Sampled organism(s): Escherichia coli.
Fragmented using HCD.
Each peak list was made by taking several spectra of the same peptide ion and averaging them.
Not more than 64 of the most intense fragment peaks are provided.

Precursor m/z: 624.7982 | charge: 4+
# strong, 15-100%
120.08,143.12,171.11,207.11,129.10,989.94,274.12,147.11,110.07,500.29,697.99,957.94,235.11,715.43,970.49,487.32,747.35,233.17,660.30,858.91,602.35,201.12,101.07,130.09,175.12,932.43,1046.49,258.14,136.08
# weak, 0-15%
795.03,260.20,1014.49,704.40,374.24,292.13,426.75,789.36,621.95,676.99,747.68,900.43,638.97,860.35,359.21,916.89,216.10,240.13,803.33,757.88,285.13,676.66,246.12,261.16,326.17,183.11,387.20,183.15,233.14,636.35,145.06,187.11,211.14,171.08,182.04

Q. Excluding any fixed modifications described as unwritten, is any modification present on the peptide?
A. Yes. Modification entry: oxidation on M7.

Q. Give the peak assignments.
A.
  147.11 y_1 +K
  260.20 y_2 +I
  374.24 y_3 +N
  487.32 y_4 +I
  602.35 y_5 +D
  715.43 y_6 +I
  426.75 y_7 2+ +H
  500.29 y_8 2+ +F
  757.88 y_12 2+
  858.91 y_14 2+ +SD
  932.43 y_15 2+ +M(ox)
  621.95 y_15 3+
  989.94 y_16 2+ +D
  660.30 y_16 3+
  1046.49 y_17 2+ +L
  697.99 y_17 3+
  795.03 y_20 3+ +GSF
  171.11 b_2 +LG
  258.14 b_3 +S
  129.10 y_1-H2O
  130.09 y_1-NH3
  900.43 y_15-CH4SO 2+
  957.94 y_16-CH4SO 2+
  1014.49 y_17-CH4SO 2+
  240.13 b_3-H2O
  387.20 b_4-H2O
  143.12 a_2
  145.06 int. GS
  207.11 int. SF-CO
  233.17 int. FL-CO
  235.11 int. SF
  261.16 int. FL
  274.12 int. GSF-H2O
  285.13 int. FH
  292.13 int. GSF
  110.07 imm(H)
  120.08 imm(F)

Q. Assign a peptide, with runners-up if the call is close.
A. LGSFLDM(ox)SDEDRDFHIDINIK
Certainty: very high

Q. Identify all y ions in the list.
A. y1, y2, y3, y4, y5, y6, y7, y8, y12, y14, y15, y16, y17 and y20.

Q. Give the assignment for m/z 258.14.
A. m/z 258.14 is labelled b_3, which refers to the first 3 residues (LGS), charge 1+.

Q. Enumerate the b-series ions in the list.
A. b2 and b3.